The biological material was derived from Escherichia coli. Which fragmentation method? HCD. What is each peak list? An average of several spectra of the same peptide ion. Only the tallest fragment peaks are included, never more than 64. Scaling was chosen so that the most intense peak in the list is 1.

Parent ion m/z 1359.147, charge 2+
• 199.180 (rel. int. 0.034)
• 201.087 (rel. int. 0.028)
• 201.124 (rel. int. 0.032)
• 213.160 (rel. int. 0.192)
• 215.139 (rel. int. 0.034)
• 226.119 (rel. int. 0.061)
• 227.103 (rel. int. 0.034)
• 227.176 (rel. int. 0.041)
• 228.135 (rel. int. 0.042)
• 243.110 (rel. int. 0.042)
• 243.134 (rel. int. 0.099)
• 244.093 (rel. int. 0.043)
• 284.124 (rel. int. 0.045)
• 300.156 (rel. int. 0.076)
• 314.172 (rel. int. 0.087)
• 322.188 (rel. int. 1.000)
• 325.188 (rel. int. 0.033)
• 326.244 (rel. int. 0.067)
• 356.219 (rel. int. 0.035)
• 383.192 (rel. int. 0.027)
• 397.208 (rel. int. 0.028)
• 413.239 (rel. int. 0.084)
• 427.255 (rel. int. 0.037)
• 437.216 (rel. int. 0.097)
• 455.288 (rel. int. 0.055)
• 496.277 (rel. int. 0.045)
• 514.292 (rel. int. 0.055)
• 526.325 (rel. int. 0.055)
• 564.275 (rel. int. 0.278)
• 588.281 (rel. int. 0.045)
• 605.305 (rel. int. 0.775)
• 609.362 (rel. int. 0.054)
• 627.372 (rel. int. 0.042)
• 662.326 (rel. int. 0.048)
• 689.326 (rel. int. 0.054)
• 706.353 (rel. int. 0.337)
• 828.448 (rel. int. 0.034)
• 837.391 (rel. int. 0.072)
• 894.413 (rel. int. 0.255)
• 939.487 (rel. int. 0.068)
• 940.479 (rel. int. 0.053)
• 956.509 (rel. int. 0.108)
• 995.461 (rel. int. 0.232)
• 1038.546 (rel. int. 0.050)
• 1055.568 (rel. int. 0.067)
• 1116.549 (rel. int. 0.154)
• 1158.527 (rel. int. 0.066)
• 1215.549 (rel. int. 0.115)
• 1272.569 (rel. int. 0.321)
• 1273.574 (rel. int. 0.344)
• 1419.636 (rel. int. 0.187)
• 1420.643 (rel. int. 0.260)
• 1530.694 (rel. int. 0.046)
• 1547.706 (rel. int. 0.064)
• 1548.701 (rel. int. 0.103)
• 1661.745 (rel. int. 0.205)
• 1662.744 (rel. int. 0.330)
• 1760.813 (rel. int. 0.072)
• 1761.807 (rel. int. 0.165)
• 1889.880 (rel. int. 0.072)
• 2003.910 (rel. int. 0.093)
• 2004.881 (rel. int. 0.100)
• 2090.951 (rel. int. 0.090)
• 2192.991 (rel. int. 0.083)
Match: VLIEATSNQVN[Deamidated]QFGGYTGMTPADFR (high)
PTMs: deamidation on N11
Formula: C119H181N31O40S
Matched intensity: 82%
Residues whose order the peaks leave open: V1-L2, P21-A22, F24-R25
Assigned peaks: 199.180 [int LI-CO]; 201.087 [int EA]; 213.160 [b2+]; 215.139 [int IE-CO]; 227.176 [int LI]; 228.135 [int QV]; 243.110 [int NQ]; 243.134 [int IE]; 244.093 [int N[Deamidated]Q]; 284.124 [int PAD]; 314.172 [int IEA]; 322.188 [y2+]; 326.244 [b3+]; 356.219 [int LIE]; 427.255 [int LIEA]; 437.216 [y3+]; 455.288 [b4+]; 526.325 [b5+]; 588.281 [y5-NH3+]; 605.305 [y5+]; 609.362 [b6-H2O+]; 627.372 [b6+]; 689.326 [y6-NH3+]; 706.353 [y6+]; 828.448 [b8+]; 837.391 [y7+]; 894.413 [y8+]; 939.487 [b9-NH3+]; 940.479 [b9-NH3+ iso1]; 956.509 [b9+]; 995.461 [y9+]; 1038.546 [b10-NH3+]; 1055.568 [b10+]; 1158.527 [y10+]; 1215.549 [y11+]; 1272.569 [y12+]; 1273.574 [y12+ iso1]; 1419.636 [y13+]; 1420.643 [y13+ iso1]; 1547.706 [y14+]; 1548.701 [y14+ iso1]; 1662.744 [y15+]; 1761.807 [y16+]; 2003.910 [y18+]; 2004.881 [y18+ iso1]; 2090.951 [y19+]